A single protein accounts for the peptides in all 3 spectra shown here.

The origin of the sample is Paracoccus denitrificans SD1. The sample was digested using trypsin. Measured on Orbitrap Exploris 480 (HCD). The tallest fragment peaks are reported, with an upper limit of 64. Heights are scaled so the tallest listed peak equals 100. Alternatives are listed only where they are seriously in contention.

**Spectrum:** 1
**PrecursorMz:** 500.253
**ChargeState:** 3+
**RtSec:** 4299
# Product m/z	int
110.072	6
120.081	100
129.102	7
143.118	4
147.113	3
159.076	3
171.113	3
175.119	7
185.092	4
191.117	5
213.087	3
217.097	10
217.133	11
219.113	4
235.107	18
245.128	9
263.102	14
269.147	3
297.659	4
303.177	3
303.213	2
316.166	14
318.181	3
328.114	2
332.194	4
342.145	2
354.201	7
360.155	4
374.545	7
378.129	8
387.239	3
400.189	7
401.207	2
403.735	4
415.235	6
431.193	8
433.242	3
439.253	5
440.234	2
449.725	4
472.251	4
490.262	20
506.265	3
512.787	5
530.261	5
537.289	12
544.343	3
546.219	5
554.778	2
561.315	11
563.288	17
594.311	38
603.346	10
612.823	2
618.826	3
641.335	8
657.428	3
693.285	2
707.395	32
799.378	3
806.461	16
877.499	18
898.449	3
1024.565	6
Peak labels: 175.119 = y_1 | 303.177 = y_2 | 440.234 = y_3 | 537.289 = y_4 | 269.147 = y_4++ | 594.311 = y_5 | 297.659 = y_5++ | 707.395 = y_6 | 354.201 = y_6++ | 806.461 = y_7 | 403.735 = y_7++ | 877.499 = y_8 | 439.253 = y_8++ | 1024.565 = y_9 | 512.787 = y_9++ | 561.315 = y_10++ | 374.545 = y_10+++ | 618.826 = y_11++ | 263.102 = b_2 | 378.129 = b_3 | 693.285 = b_6 | 235.107 = a_2 | 143.118 = internal-AV-CO | 171.113 = internal-AV | 185.092 = internal-DP-CO | 191.117 = internal-FA-CO | 213.087 = internal-DP | 217.133 = internal-PF-CO | 219.113 = internal-FA | 245.128 = internal-PF | 316.166 = internal-PFA | 318.181 = internal-FAV | 328.114 = internal-DDP | 360.155 = internal-DPF | 415.235 = internal-PFAV | 431.193 = internal-DPFA | 110.072 = H immonium | 120.081 = F immonium
What it could be: {"FDDPFAVLGPHQR": 0.99}
Further peaks fit a co-eluting peptide: KDVDGFHVLNVGLLGTGQK (4+, m/z 500.03): 147.113 = y_1 | 332.194 = y_3 | 433.242 = y_4 | 490.262 = y_5 | 603.346 = y_6

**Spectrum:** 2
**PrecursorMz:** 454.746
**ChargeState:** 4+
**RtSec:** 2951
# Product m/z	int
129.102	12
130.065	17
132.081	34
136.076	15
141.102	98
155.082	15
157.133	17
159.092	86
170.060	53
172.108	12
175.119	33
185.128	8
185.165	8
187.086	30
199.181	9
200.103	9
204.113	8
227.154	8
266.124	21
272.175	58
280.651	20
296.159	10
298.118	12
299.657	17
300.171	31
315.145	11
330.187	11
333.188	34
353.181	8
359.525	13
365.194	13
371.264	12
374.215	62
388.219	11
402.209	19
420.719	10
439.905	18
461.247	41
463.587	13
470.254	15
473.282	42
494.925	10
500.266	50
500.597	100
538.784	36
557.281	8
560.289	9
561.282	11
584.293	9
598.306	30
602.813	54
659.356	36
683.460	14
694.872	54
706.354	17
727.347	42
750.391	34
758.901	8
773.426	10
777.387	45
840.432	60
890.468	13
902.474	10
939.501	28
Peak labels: 175.119 = y_1 | 333.188 = y_3 | 461.247 = y_4 | 598.306 = y_5 | 299.657 = y_5++ | 727.347 = y_6 | 840.432 = y_7 | 420.719 = y_7++ | 939.501 = y_8 | 470.254 = y_8++ | 538.784 = y_9++ | 359.525 = y_9+++ | 602.813 = y_11++ | 402.209 = y_11+++ | 659.356 = y_12++ | 439.905 = y_12+++ | 694.872 = y_13++ | 463.587 = y_13+++ | 758.901 = y_14++ | 300.171 = b_2 | 750.391 = y_14-NH3++ | 272.175 = a_2 | 157.133 = internal-AL-CO | 172.108 = internal-QA-CO | 185.128 = internal-AL | 200.103 = internal-QA | 266.124 = internal-HQ | 315.145 = internal-WQ | 365.194 = internal-GAHV | 159.092 = W immonium
What it could be: {"LWQALGAHVIEHQGTR": 0.99}

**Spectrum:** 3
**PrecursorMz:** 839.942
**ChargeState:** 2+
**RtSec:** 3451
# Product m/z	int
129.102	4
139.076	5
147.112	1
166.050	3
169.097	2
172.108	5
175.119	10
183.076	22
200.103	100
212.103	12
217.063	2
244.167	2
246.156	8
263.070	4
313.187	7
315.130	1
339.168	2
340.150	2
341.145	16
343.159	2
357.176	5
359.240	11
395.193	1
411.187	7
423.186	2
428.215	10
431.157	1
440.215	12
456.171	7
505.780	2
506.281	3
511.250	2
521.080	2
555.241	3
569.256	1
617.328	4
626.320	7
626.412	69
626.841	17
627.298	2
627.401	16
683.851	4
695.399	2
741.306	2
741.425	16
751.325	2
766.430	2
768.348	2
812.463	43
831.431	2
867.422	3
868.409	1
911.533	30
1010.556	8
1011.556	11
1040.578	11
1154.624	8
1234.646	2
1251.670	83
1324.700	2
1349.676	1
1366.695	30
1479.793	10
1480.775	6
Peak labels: 175.119 = y_1 | 246.156 = y_2 | 359.240 = y_3 | 741.425 = y_7 | 812.463 = y_8 | 911.533 = y_9 | 1040.578 = y_10 | 1154.624 = y_11 | 1251.670 = y_12 | 1366.695 = y_13 | 683.851 = y_13++ | 1479.793 = y_14 | 200.103 = b_2 | 313.187 = b_3 | 428.215 = b_4 | 768.348 = b_7 | 867.422 = b_8 | 1234.646 = y_12-NH3 | 617.328 = y_12-H2O++ | 1349.676 = y_13-NH3 | 183.076 = b_2-NH3 | 411.187 = b_4-NH3 | 751.325 = b_7-NH3 | 172.108 = a_2 | 831.431 = p-NH3++ | 169.097 = internal-PA | 212.103 = internal-PN | 341.145 = internal-PNE | 343.159 = internal-NEV | 357.176 = internal-QID | 440.215 = internal-IDPN | 456.171 = internal-DPNE | 511.250 = internal-PNEVA
What it could be: {"AQIDPNEVADPAVLAR": 0.99}

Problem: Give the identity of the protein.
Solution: 1,4-alpha-glucan branching enzyme GlgB (glgB, A1BAE8).

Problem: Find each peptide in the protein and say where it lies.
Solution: AQIDPNEVADPAVLAR (2-17), FDDPFAVLGPHQR (23-35), LWQALGAHVIEHQGTR (121-136).

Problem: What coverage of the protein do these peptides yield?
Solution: 45 out of 731 residues (6%).